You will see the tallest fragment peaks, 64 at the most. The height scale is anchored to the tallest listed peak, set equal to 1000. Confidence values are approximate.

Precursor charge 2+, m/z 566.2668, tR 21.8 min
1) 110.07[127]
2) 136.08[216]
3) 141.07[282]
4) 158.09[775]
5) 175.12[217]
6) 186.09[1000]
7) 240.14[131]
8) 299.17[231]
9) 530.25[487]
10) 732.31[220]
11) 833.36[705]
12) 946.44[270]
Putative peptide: NAITSN(+0.98)HMSR (very high, 98%)
Calculated mass: 1130.5139 Da
Mass error: +4.6 ppm
Explained intensity: 87%
Cleavages seen: 5 of 9
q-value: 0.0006
Measured neutral mass: 1130.519 Da
Fragment matches: 175.12 y1 | 530.25 y4 | 732.31 y6 | 833.36 y7 | 946.44 y8 | 186.09 b2 | 299.17 b3 | 158.09 a2 | 110.07 immonium H

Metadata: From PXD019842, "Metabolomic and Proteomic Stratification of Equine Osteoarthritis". The sample comes from Equus caballus. Conditions of this sample: material: synovial fluid; extract: ProteoMiner depleted. The peptides result from digestion with trypsin. MS used: Q Exactive.